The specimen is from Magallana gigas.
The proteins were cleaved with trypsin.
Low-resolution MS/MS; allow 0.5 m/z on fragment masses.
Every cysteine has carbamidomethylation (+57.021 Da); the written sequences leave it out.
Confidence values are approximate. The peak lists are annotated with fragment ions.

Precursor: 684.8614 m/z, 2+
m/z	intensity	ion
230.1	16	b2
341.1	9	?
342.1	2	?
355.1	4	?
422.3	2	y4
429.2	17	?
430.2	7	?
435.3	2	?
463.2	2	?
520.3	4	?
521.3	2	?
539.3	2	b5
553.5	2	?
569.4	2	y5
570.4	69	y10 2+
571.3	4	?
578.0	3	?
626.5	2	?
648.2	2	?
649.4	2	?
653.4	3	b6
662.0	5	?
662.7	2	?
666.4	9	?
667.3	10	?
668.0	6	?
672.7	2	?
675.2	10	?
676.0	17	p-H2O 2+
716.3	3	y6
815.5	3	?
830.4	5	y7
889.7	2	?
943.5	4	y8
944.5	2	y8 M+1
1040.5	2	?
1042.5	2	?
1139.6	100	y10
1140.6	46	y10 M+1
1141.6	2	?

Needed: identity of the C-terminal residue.
Lysine [K].

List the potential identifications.
TQPVLNFFSSTK
Certainty: 99%
Other contenders: none